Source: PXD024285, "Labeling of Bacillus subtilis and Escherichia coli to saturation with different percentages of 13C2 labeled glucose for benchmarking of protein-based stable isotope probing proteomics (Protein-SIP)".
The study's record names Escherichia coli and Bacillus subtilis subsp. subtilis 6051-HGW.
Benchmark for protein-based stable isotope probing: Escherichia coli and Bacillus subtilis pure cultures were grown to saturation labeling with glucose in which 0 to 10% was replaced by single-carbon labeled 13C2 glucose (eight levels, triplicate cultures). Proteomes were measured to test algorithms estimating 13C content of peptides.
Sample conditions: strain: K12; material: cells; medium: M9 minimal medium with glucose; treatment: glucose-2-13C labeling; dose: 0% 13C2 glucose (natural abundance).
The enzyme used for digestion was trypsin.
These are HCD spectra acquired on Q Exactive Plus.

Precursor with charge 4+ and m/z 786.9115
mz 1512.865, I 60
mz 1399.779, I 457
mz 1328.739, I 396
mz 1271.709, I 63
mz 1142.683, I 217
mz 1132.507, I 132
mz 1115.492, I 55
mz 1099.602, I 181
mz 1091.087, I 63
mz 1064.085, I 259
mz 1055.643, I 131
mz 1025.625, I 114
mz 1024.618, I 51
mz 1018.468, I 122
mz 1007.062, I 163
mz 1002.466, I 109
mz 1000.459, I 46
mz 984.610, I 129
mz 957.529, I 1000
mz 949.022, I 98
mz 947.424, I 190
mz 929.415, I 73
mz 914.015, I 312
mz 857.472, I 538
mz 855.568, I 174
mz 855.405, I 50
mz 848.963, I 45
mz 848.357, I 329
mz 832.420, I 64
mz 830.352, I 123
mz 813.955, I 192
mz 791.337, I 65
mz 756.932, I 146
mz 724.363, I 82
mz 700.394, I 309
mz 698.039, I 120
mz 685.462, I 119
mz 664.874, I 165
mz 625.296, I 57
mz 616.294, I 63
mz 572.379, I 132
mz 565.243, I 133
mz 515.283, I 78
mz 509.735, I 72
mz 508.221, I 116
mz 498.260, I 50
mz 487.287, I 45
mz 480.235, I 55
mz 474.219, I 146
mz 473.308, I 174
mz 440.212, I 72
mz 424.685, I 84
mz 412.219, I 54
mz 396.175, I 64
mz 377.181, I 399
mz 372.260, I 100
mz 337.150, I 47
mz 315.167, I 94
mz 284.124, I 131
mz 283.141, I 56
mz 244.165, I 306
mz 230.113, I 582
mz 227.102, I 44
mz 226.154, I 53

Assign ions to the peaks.
226.154 -> y2-18 | 227.102 -> int(PE) | 230.113 -> b2 | 244.165 -> y2 | 284.124 -> int(GPE) | 315.167 -> int(LSN) | 372.260 -> y3 | 377.181 -> b3 | 473.308 -> y4 | 508.221 -> b4 | 565.243 -> b5 | 572.379 -> y5 | 664.874 -> y13^2 | 685.462 -> y6 | 700.394 -> y14^2 | 756.932 -> y15^2 | 791.337 -> b7 | 813.955 -> y16^2 | 830.352 -> b8-18 | 848.357 -> b8 | 848.963 -> y17-17^2 | 855.568 -> y8 | 857.472 -> y17^2 | 914.015 -> y18^2 | 929.415 -> b9-18 | 947.424 -> b9 | 949.022 -> y19-17^2 | 957.529 -> y19^2 | 984.610 -> y9 | 1000.459 -> b10-18 | 1007.062 -> y20^2 | 1018.468 -> b10 | 1055.643 -> y10 | 1064.085 -> y21^2 | 1091.087 -> y22-17^2 | 1099.602 -> y22^2 | 1132.507 -> b11 | 1142.683 -> y11 | 1271.709 -> y12 | 1328.739 -> y13 | 1399.779 -> y14 | 1512.865 -> y15

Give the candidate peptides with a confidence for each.
TQFMGPEGVANVSLSNIAGESAEGLLVTKPK [0.99]